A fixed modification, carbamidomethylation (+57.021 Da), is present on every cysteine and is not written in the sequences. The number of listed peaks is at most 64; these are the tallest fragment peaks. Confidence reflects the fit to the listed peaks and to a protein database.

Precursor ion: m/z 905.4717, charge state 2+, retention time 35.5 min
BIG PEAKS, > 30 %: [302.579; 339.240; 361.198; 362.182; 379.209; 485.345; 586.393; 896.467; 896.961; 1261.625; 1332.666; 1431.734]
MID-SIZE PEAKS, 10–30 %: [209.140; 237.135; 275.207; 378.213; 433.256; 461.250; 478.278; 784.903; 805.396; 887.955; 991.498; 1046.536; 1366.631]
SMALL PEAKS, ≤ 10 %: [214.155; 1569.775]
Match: QIHVASQSEEDTPLKK, probability 99%
Modifications: none | Molecular formula: C77H128N22O28 | Theoretical neutral mass: 1808.9268 Da | Mass error: +1.1 ppm | Explained intensity: 83% | Bond coverage: 8 of 15 | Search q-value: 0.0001 | Source protein: P-type Ca(2+) transporter (KK1_010053, A0A151TUX7) | Residues: 261-276 | Taxon: Cajanus cajan
What each peak is: 209.140 = internal HV-CO; 214.155 = a2; 237.135 = internal HV; 275.207 = y2; 339.240 = internal PLK; 361.198 = b3-H2O; 362.182 = b3-NH3; 379.209 = b3; 461.250 = b4-NH3; 478.278 = b4; 485.345 = y4; 586.393 = y5; 784.903 = y14(2+); 896.467 = prec-H2O(2+); 896.961 = prec-NH3(2+); 1046.536 = y9; 1261.625 = y11; 1332.666 = y12; 1431.734 = y13

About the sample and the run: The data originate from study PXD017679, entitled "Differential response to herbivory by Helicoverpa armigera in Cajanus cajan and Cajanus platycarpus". Biological source: Cajanus cajan. Recorded for this sample: material: leaf. Proteolysis was carried out with trypsin. Mass spectrometer used: Q Exactive HF.